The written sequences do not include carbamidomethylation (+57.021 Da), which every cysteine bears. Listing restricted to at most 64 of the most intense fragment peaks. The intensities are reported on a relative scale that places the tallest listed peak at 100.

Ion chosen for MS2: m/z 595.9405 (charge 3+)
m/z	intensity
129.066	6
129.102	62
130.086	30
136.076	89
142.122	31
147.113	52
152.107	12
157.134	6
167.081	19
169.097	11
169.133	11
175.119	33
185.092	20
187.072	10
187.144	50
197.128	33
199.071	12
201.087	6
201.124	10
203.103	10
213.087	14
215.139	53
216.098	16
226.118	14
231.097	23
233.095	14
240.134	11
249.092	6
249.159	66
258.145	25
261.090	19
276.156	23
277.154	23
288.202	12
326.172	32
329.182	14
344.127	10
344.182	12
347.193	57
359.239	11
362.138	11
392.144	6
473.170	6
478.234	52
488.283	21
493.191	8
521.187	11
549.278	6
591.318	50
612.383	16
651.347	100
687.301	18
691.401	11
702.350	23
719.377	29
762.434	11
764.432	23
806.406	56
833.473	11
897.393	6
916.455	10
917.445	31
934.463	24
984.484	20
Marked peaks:
- 147.113: y1
- 276.156: y2
- 347.193: y3
- 478.234: y4
- 591.318: y5
- 719.377: y6
- 806.406: y7
- 934.463: y8
- 215.139: b2
- 344.182: b3
- 129.102: y1-H2O
- 130.086: y1-NH3
- 258.145: y2-H2O
- 329.182: y3-H2O
- 702.350: y6-NH3
- 916.455: y8-H2O
- 917.445: y8-NH3
- 197.128: b2-H2O
- 326.172: b3-H2O
- 687.301: b6-H2O
- 187.144: a2
- 201.087: internal AE
- 203.103: internal TE-CO
- 213.087: internal TE-H2O
- 216.098: internal QS
- 231.097: internal TE
- 233.095: internal EM-CO
- 249.092: internal TM[Oxidation]
- 261.090: internal EM
- 344.127: internal TEM-H2O
- 362.138: internal TEM
Hits:
1. LTEMETM[Oxidation]QSQLMAEK (95%)
Precursor error: +0.1 ppm
Cleavages seen: 10 of 14
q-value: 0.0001
From protein: Myosin-9 (Myh9, Q8VDD5)
Location: 868-882
Organism: Mus musculus
Order not fixed by the main ion series: L1-T2, M4-M7

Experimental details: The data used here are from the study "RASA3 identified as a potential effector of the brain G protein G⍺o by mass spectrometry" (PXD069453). The sample was obtained from Mus musculus. Sample conditions: material: whole brain lysate immunoprecipitate; treatment: control IgG IP; extract: gel plug in-gel tryptic digest. The proteins were cleaved with trypsin. Data were collected on Q Exactive Plus.